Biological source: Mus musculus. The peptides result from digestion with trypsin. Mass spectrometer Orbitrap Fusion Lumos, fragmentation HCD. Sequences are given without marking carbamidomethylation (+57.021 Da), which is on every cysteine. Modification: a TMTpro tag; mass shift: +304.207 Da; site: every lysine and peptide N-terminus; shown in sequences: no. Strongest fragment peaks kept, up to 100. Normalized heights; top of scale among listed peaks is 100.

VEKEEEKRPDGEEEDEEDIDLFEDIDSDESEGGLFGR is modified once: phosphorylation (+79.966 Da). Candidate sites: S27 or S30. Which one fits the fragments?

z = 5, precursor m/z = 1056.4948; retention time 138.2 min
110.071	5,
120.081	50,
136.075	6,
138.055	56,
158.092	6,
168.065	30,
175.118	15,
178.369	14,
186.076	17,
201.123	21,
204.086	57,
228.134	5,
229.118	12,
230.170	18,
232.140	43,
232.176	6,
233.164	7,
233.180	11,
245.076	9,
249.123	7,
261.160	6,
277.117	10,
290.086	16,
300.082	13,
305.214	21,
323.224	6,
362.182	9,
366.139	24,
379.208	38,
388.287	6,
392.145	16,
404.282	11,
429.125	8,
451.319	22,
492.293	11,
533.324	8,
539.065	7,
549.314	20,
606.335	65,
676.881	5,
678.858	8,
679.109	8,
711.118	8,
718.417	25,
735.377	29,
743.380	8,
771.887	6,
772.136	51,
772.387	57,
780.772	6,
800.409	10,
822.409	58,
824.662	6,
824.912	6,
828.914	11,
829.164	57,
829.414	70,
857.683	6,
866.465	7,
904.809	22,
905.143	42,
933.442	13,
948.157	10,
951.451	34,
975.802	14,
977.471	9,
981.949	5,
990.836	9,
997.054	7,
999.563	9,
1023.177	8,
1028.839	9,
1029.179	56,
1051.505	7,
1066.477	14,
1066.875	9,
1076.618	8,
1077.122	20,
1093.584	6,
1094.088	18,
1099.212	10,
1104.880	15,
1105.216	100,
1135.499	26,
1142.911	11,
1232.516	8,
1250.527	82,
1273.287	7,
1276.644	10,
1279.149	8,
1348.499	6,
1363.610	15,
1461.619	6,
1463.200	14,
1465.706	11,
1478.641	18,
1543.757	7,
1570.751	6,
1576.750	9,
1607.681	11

Answer: S27 (VEKEEEKRPDGEEEDEEDIDLFEDIDS(+79.97)DESEGGLFGR). Ion evidence (y8 at 822.409, y9 at 951.451 and y10 at 1066.477) fits S27, not S30.

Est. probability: 99%
Peak annotations:
- 120.081: imm(F)
- 158.092: y1-NH3
- 175.118: y1
- 201.123: internal-DI-CO
- 228.134: internal-GGL
- 229.118: internal-DI
- 232.140: y2
- 233.164: internal-LF-CO
- 245.076: internal-ED
- 249.123: internal-FE-CO
- 261.160: internal-LF
- 277.117: internal-FE
- 305.214: intact tag
- 362.182: y3-NH3
- 379.208: y3
- 392.145: internal-FED
- 404.282: b1
- 492.293: y4
- 533.324: b2
- 549.314: y5
- 606.335: y6
- 676.881: b6²⁺
- 718.417: b10³⁺
- 735.377: y7
- 822.409: y8
- 866.465: b14³⁺
- 904.809: b15³⁺
- 905.143: b15³⁺+i
- 933.442: y9-H2O
- 951.451: y9
- 990.836: b17³⁺
- 1029.179: b18³⁺
- 1066.477: y10
- 1066.875: b19³⁺
- 1077.122: b10²⁺
- 1105.216: b20³⁺
- 1135.499: y11-H3PO4
- 1142.911: b21³⁺
- 1250.527: y12-H3PO4
- 1273.287: b24³⁺
- 1348.499: y12
- 1363.610: y13-H3PO4
- 1478.641: y14-H3PO4
- 1607.681: y15-H3PO4